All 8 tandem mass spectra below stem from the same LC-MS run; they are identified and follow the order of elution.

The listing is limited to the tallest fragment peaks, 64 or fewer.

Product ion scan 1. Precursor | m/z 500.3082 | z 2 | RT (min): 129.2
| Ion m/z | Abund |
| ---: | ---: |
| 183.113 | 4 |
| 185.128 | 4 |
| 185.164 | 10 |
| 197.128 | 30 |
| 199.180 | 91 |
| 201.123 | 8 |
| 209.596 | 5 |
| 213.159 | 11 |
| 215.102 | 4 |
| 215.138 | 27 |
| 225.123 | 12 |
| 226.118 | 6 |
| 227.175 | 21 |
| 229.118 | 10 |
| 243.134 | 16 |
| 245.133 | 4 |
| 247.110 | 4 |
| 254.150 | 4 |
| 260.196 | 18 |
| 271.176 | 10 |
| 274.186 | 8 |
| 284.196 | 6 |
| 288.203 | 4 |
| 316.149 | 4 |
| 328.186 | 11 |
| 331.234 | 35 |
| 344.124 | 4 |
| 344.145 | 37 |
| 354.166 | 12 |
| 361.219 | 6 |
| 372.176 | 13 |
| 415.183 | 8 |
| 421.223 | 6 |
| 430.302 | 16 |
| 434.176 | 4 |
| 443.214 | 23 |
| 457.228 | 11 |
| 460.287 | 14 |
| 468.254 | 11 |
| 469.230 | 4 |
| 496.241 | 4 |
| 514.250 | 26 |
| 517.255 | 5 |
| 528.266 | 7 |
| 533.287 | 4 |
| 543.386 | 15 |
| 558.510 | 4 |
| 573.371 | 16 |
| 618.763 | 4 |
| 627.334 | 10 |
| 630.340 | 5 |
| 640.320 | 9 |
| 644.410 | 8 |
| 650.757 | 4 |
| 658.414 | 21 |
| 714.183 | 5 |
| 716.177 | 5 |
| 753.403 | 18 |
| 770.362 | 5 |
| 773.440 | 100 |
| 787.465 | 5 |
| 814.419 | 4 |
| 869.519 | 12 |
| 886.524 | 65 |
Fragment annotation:
260.196 y2
331.234 y3
430.302 y4
543.386 y5
658.414 y6
773.440 y7
886.524 y8
227.175 b2
457.228 b4
199.180 a2
185.128 internal AL
185.164 internal LV-CO
201.123 internal LD-CO
213.159 internal LV
229.118 internal LD
284.196 internal LVA
328.186 internal DLV
344.145 internal LDD
443.214 internal DDLV
Likeliest peptide: ILDDLVALK (confident)
Protein match: Carboxyl-terminal protease (prc, Q8KDJ6)
Position in protein: 644-652
Measured neutral mass: 998.602 Da
Order not fixed by the main ion series: L8-K9

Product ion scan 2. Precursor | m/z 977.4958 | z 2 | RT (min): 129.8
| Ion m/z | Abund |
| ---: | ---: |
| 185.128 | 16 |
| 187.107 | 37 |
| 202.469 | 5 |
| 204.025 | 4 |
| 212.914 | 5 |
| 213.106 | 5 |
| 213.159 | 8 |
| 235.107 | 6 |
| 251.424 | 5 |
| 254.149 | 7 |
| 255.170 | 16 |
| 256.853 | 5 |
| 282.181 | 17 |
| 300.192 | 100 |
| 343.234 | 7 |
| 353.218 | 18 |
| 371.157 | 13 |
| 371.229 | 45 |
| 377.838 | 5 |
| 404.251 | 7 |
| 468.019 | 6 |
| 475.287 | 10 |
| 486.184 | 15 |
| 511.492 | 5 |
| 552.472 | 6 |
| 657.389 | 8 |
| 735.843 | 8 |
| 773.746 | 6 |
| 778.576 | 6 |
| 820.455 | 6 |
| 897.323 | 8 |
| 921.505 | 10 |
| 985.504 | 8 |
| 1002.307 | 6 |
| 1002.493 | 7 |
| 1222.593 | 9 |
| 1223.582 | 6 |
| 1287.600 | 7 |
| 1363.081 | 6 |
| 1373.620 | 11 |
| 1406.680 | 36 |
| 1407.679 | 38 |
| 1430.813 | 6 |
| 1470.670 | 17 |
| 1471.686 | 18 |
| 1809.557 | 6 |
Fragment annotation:
404.251 y4
475.287 y5
985.504 y9
1373.620 y13
1470.670 y14
735.843 y14²⁺
187.107 b2
300.192 b3
371.229 b4
657.389 y7-CH4SO
820.455 y8-CH4SO
921.505 y9-CH4SO
1222.593 y12-CH4SO
1406.680 y14-CH4SO
282.181 b3-H2O
353.218 b4-H2O
343.234 a4
185.128 internal LA
213.159 internal VL
371.157 internal PSGE
486.184 internal PSGED
1407.679 y14-CH4SO+i
1471.686 y14+i
Likeliest peptide: SVLALPSGEDTYM[+15.9949]VAGSLK (fairly confident)
Protein match: Pyridoxal phosphate biosynthetic protein PdxA (pdxA, Q8KEU1)
Position in protein: 21-39
Measured neutral mass: 1952.977 Da
Order not fixed by the main ion series: S1-V2, S7-D10, T11-V14, G16-K19

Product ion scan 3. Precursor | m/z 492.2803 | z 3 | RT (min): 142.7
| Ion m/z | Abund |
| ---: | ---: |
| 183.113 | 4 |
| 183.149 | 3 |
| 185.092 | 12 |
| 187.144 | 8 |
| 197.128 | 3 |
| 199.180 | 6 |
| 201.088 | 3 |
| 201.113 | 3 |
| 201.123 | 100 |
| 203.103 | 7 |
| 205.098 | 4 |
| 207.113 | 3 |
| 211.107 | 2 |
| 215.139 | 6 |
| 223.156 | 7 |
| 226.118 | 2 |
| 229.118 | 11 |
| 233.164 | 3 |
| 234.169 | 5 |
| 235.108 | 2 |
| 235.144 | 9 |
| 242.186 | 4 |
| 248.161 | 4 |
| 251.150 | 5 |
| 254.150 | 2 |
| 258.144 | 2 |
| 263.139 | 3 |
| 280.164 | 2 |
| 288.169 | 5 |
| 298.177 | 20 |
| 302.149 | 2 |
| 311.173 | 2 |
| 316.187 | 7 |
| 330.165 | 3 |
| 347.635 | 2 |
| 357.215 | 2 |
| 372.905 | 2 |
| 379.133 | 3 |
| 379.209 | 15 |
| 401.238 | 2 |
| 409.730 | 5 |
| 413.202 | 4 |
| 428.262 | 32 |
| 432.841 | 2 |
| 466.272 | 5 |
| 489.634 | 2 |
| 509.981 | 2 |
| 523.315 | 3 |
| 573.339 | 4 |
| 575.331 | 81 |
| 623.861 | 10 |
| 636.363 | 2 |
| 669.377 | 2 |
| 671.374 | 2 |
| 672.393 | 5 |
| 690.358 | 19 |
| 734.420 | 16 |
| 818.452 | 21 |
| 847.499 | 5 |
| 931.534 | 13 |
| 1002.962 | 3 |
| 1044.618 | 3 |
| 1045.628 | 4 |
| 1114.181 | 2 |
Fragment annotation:
379.209 y3
575.331 y5
288.169 y5²⁺
690.358 y6
818.452 y7
409.730 y7²⁺
931.534 y8
466.272 y8²⁺
1044.618 y9
573.339 y10²⁺
623.861 y11²⁺
229.118 b2
330.165 b3
211.107 b2-H2O
413.202 b4-H2O
201.123 a2
185.092 internal TT-H2O
187.144 internal IT-CO
197.128 internal PV
203.103 internal TT
205.098 internal GF
215.139 internal IT
242.186 internal IK
254.150 internal PVG
298.177 internal ITT-H2O
316.187 internal ITT
357.215 internal IKD
1045.628 y9+i
Likeliest peptide: DITTLIKDPVGFR (confident)
Protein match: Adenine phosphoribosyltransferase (apt, Q8KFM9)
Position in protein: 22-34
Measured neutral mass: 1473.819 Da
Order not fixed by the main ion series: D1-I2, P9-V10, G11-R13

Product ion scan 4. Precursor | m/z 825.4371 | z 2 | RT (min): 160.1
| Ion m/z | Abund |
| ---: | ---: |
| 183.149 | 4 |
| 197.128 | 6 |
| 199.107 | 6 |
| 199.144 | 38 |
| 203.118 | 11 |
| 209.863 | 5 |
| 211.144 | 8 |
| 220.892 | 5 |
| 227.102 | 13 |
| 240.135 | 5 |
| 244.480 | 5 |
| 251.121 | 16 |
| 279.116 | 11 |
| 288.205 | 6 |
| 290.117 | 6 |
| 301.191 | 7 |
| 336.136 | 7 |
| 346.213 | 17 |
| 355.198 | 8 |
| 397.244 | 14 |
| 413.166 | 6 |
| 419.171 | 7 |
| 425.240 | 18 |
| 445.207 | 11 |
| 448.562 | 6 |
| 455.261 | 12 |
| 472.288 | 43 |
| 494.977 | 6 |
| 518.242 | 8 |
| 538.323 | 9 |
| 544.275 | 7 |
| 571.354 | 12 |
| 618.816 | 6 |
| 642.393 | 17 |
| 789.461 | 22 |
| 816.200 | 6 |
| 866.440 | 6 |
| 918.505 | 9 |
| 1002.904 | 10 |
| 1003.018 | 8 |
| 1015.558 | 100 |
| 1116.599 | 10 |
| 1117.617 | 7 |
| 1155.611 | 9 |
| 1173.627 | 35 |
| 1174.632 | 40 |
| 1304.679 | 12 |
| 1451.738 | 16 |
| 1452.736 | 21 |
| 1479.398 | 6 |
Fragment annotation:
288.205 y2
472.288 y4
571.354 y5
642.393 y6
789.461 y7
918.505 y8
1015.558 y9
1116.599 y10
1173.627 y11
1304.679 y12
1451.738 y13
199.144 b2
346.213 b3
455.261 y4-NH3
1155.611 y11-H2O
197.128 internal VP
199.107 internal TP
227.102 internal PE
251.121 internal FM-CO
279.116 internal FM
290.117 internal MGT
336.136 internal FMG
355.198 internal AVPS
397.244 internal VPSL
445.207 internal PEFA
544.275 internal PEFAV
1174.632 y11+i
1452.736 y13+i
Likeliest peptide: VVFMGTPEFAVPSLR (confident)
Protein match: Methionyl-tRNA formyltransferase (fmt, Q8KCG8)
Position in protein: 5-19
Measured neutral mass: 1648.860 Da
Order not fixed by the main ion series: P12-S13, L14-R15

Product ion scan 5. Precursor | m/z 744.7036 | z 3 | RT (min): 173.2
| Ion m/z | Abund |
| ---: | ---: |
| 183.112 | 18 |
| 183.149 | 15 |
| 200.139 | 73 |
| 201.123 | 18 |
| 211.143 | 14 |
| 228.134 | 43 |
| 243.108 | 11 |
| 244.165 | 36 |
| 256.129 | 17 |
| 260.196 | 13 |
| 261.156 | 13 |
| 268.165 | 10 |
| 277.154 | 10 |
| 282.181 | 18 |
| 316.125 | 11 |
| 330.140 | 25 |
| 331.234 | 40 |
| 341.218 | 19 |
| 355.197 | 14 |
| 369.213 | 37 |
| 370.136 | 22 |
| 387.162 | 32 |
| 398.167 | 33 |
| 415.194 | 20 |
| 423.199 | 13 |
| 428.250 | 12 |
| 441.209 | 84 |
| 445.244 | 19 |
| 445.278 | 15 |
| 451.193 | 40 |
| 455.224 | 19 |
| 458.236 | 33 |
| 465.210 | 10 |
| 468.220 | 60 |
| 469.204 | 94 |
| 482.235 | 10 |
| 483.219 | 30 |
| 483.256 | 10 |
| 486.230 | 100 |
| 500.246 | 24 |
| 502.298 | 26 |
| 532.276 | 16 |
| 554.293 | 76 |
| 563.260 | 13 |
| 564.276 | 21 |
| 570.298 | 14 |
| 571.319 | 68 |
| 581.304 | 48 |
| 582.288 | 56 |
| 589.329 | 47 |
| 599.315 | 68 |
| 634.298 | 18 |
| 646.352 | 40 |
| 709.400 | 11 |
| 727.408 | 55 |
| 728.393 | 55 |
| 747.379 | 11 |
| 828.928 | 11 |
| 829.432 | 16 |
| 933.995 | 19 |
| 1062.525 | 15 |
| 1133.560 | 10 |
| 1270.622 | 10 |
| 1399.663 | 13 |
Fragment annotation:
244.165 y2
458.236 y8²⁺
1062.525 y9
1133.560 y10
1270.622 y11
1399.663 y12
228.134 b2
355.197 y3-H2O
200.139 a2
Likeliest peptide: NIEYSIIEHAFAEGWVEPK (fairly confident)
Protein match: Glutamate synthase, small subunit (gltD-2, Q8KFC5)
Position in protein: 127-145
Measured neutral mass: 2231.089 Da
Order not fixed by the main ion series: N1-I2, E3-I7, A12-E17, P18-K19

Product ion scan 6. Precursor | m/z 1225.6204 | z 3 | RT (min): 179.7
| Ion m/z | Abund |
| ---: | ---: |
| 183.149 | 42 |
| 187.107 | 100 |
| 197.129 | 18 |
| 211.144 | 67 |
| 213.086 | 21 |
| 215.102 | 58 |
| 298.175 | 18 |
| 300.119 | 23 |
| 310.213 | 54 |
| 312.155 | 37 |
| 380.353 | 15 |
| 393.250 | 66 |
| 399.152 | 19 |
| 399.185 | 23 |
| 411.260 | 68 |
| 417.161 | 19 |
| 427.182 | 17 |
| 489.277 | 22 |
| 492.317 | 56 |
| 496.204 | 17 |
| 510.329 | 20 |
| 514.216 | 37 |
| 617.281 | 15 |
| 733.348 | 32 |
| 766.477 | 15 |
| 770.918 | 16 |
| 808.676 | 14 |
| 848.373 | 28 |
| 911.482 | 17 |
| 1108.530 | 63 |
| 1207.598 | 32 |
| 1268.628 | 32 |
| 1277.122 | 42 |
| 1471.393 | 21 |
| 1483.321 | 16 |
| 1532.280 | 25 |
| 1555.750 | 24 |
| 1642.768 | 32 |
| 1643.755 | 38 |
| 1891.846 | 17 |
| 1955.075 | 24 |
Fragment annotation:
489.277 y4
733.348 y6
848.373 y7
1108.530 y9
1207.598 y10
1555.750 y13
1642.768 y14
1277.122 y24²⁺
215.102 b2
417.161 b4
514.216 b5
1268.628 y24-NH3²⁺
399.152 b4-H2O
496.204 b5-H2O
187.107 a2
183.149 internal PL-CO
197.129 internal PV
211.144 internal PL
213.086 internal DP
298.175 internal TVP
300.119 internal SDP
310.213 internal VPL
312.155 internal DPV
399.185 internal VSDP
411.260 internal PLVT
510.329 internal PLVTV
Likeliest peptide: DVSDPVPLVTVPSLLGSGAEVSYNAVFIDEDEGRK (fairly confident)
Protein match: Alcohol dehydrogenase, iron-containing (CT1152, Q8KDA2)
Position in protein: 124-158
Measured neutral mass: 3673.839 Da
Order not fixed by the main ion series: D1-V2, S3-D4, V6-V11, P12-V21, Y23-A25, F27-I28, E30-D31, E32-K35

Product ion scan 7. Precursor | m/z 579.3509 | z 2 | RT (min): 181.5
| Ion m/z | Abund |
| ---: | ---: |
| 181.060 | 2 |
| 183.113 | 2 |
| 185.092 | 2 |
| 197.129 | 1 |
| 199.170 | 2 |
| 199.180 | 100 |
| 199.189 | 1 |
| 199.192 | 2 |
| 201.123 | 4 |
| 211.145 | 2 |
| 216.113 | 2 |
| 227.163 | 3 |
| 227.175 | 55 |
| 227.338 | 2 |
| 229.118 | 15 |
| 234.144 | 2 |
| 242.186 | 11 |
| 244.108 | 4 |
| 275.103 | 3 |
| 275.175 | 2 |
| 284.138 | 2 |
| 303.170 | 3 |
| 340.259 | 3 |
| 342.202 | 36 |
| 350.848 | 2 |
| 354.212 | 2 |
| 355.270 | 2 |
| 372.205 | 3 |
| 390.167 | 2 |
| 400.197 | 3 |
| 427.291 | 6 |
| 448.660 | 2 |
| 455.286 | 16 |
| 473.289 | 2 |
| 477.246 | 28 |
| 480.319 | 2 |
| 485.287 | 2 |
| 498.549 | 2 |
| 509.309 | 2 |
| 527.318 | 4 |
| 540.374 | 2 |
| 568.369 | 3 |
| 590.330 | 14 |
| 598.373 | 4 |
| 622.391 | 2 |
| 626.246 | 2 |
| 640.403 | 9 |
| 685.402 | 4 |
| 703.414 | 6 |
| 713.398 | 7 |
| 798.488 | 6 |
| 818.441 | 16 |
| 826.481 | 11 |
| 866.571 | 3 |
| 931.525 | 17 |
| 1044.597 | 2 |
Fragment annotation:
477.246 y4
590.330 y5
703.414 y6
818.441 y7
931.525 y8
227.175 b2
340.259 b3
455.286 b4
568.369 b5
866.571 b8
685.402 y6-H2O
199.180 a2
427.291 a4
540.374 a5
201.123 internal LD-CO
216.113 internal GW-CO
229.118 internal LD
242.186 internal LK
244.108 internal GW
342.202 internal LLD
355.270 internal LLK
372.205 internal KGW
485.287 internal LKGW
Likeliest peptide: LLLDLLKGWS (confident)
Protein match: Probable cytosol aminopeptidase (pepA, Q8KD74)
Position in protein: 495-504
Measured neutral mass: 1156.687 Da
Order not fixed by the main ion series: K7-G8, W9-S10

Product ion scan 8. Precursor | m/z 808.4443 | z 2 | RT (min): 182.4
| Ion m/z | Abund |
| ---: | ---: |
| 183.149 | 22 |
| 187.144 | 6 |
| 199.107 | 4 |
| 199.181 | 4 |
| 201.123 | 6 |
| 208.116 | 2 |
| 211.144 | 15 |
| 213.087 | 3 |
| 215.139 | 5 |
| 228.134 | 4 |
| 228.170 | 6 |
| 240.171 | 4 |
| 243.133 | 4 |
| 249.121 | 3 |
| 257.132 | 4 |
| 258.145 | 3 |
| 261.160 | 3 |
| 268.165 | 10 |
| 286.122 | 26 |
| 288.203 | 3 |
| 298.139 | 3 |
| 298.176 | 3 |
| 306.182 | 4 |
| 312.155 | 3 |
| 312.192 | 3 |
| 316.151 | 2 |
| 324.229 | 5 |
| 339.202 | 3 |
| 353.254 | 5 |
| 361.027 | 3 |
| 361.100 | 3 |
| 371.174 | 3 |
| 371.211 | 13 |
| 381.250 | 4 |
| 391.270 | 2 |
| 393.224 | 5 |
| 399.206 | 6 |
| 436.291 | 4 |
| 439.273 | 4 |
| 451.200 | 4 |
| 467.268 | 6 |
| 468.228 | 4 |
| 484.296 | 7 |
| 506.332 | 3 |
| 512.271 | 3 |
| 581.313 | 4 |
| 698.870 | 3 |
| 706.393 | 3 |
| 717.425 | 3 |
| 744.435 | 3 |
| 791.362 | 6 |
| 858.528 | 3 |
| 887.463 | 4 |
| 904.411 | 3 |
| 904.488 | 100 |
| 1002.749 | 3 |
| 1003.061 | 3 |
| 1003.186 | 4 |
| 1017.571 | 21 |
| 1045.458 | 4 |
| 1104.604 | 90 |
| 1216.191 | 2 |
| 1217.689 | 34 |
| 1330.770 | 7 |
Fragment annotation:
393.224 y3
706.393 y6
904.488 y8
1017.571 y9
1104.604 y10
1217.689 y11
1330.770 y12
286.122 b3
399.206 b4
887.463 y8-NH3
581.313 b6-H2O
371.211 a4
183.149 internal PL-CO
187.144 internal TL-CO
199.107 internal PT
201.123 internal LS
211.144 internal PL
215.139 internal TL
268.165 internal GPL
298.176 internal SLP
312.192 internal LPT
324.229 internal PLL
381.250 internal GPLL
512.271 internal PTLAE
Likeliest peptide: MGPLLSLPTLAEAFR (confident)
Protein match: Transcriptional regulator (CT1002, Q8KDP3)
Position in protein: 57-71
Measured neutral mass: 1614.874 Da
Order not fixed by the main ion series: M1-P3, P8-T9, L10-E12, A13-R15

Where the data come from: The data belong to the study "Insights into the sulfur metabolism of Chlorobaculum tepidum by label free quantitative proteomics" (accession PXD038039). The sample under study is from Chlorobaculum tepidum TLS. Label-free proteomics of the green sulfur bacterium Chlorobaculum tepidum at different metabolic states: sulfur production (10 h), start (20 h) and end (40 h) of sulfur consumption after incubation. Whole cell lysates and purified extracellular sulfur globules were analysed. Recorded for this sample: material: whole cell lysate; time: 40 hours post incubation. The digest was prepared with trypsin. Which fragmentation method? HCD.